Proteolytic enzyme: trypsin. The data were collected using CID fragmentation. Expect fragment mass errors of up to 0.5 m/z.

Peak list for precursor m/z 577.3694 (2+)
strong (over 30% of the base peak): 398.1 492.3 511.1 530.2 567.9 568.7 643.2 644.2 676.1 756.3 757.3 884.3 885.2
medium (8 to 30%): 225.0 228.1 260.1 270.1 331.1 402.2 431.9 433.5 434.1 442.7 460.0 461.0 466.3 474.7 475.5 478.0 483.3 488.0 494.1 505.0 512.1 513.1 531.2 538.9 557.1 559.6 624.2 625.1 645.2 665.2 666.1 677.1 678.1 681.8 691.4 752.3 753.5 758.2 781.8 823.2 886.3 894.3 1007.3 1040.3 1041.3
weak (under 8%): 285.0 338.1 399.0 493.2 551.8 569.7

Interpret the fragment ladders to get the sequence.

With m/z 577.3694 and charge 2+, the precursor has a neutral mass of 1152.724 Da.

y ladder as read from the C-terminus, with water plus a proton (19.018) as the base:
y2 260.1: +241.1 = possibly K/Q + L/I
y3 331.1: +71.0 = A
y4 402.2: +71.1 = A
y5 530.2: +128.0 = K/Q
y6 643.2: +113.0 = L/I
y7 756.3: +113.1 = L/I
y8 884.3: +128.0 = K/Q
Going from the last y ion to the whole peptide (MH+): 269.4 = possibly L/I + R

Series: b; read from: N-terminus; start: a proton (1.007):
b 270.1: +269.1 = possibly L/I + R
b 398.1: +128.0 = K/Q
b 511.1: +113.0 = L/I
b 624.2: +113.1 = L/I
b 752.3: +128.1 = K/Q
b 894.3: +142.0 = possibly A + A
b 1007.3: +113.0 = L/I
Whole peptide (MH+, less water) minus the last b ion: 128.4 = K/Q

Sequence with mass gaps: [269.1](K/Q)LL(K/Q)AAL(K/Q). Read L as L or I.

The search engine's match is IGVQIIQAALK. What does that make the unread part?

269.1 Da is IGV, whose residues add up to 269.174.
Calculated mass 1152.723 Da; observed 1152.724 Da.

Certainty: 99%
What each peak is: 260.1 y2 | 270.1 b3 | 331.1 y3 | 398.1 b4 | 399.0 b4 iso1 | 402.2 y4 | 442.7 y8++ | 492.3 y9++ | 494.1 b5-NH3 | 511.1 b5 | 512.1 b5 iso1 | 530.2 y5 | 531.2 y5 iso1 | 567.9 p-H2O++ | 624.2 b6 | 643.2 y6 | 644.2 y6 iso1 | 752.3 b7 | 756.3 y7 | 757.3 y7 iso1 | 884.3 y8 | 885.2 y8 iso1 | 894.3 b9 | 1007.3 b10